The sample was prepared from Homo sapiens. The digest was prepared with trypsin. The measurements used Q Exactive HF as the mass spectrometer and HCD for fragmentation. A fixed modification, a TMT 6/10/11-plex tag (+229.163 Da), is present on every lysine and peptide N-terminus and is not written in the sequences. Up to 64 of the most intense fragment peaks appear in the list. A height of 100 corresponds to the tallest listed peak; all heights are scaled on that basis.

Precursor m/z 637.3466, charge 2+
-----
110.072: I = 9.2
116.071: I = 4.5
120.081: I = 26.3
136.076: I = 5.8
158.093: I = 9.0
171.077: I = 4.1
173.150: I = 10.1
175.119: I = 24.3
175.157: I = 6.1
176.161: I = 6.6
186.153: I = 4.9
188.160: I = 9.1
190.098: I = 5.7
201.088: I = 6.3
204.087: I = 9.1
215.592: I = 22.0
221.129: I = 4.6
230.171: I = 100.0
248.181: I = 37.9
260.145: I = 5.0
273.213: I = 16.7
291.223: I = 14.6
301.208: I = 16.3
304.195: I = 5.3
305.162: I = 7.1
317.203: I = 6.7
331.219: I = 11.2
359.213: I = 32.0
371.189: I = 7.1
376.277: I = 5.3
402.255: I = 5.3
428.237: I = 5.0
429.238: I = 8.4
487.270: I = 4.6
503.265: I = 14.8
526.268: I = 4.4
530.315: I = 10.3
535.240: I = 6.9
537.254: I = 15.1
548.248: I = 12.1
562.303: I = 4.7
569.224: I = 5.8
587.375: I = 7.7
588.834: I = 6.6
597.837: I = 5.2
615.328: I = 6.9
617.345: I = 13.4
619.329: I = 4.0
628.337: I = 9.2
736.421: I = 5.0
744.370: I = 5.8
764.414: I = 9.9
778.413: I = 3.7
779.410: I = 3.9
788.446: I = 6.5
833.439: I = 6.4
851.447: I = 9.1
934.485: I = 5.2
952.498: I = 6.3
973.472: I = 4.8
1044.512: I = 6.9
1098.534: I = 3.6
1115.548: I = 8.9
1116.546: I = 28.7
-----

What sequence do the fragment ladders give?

Precursor m/z = 637.3466, charge = 2+, neutral mass = 1272.679 Da.

The y series goes from the C-terminus, and its starting value is water plus a proton (19.018):
y1 175.119: +156.101 = R
y(n) 744.370: +569.251 = an unassigned stretch
y(n) 973.472: +229.102 = possibly Q + T (order not shown)
MH+ - last y ion: 300.21 = A with the terminal +229.16

For the b series, read from the N-terminus and start from a proton (1.007):
b1 301.208: +300.201 = A with the terminal +229.16
b2 402.255: +101.047 = T
b3 530.315: +128.060 = Q
b4 617.345: +87.030 = S
b5 764.414: +147.069 = F
b6 851.447: +87.033 = S
b7 952.498: +101.051 = T
End of the b ladder to MH+ - H2O: 303.18 = possibly F + R (order not shown)

b 952.498 plus y 175.119 differs from the neutral mass plus two protons by 147.08 = F

Assigned peptide ATQSFSTFR, theoretical mass 1272.667 Da.

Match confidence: strong
Peaks accounted for: 230.171 is tag ion, 120.081 is imm F, 175.119 is y1, 273.213 is a1, 301.208 is b1, 617.345 is b4, 530.315 is b3, 764.414 is b5, 628.337 is precursor-H2O^2, 851.447 is b6, 158.093 is y1-NH3, 305.162 is y2-NH3, 833.439 is b6-H2O, 952.498 is b7, 744.370 is y6, 402.255 is b2, 934.485 is b7-H2O, 736.421 is a5, 973.472 is y8